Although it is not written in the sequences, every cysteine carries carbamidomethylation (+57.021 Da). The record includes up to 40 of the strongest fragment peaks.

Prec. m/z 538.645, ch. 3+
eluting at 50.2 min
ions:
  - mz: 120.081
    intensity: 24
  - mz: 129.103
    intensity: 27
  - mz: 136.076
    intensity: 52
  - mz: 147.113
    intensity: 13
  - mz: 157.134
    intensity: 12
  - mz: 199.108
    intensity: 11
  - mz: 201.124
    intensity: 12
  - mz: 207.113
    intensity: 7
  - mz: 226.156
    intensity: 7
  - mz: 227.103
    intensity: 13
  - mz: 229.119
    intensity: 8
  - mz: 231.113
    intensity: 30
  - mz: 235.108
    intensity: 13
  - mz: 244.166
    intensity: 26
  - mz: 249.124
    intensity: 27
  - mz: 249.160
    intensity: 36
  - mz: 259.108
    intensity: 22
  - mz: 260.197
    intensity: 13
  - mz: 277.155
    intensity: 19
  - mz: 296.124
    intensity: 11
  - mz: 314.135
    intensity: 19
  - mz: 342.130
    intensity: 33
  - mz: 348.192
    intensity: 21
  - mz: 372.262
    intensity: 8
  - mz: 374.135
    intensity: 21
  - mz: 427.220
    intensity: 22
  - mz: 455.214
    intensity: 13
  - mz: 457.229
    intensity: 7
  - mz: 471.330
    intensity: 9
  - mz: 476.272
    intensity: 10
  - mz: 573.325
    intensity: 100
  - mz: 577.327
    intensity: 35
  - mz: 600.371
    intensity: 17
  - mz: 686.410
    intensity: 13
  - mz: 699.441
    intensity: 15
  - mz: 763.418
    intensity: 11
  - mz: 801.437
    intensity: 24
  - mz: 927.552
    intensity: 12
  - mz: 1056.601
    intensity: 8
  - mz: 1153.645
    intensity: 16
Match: IYALPEDIVEVKPK, confident, 99%
Chemical formula: C76H124N16O22; Calculated mass: 1612.9076 Da; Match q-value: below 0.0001; Precursor neutral mass: 1612.913 Da; Stretches of unproven order: I1-Y2, D7-I8
Fragment matches: 147.113 y1 | 244.166 y2 | 372.262 y3 | 471.330 y4 | 600.371 y5 | 699.441 y6 | 927.552 y8 | 1056.601 y9 | 1153.645 y10 | 577.327 y10^2 | 277.155 b2 | 348.192 b3 | 129.103 y1-H2O | 226.156 y2-H2O | 249.160 a2 | 342.130 int PED | 455.214 int LPED | 457.229 int EDIV | 136.076 imm. Y
Looks chimeric with: EFDLPSELK [z=2] - 260.197 y2 | 476.272 y4 | 573.325 y5 | 686.410 y6 | 801.437 y7

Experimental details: Digest: trypsin. The fragments were produced by HCD.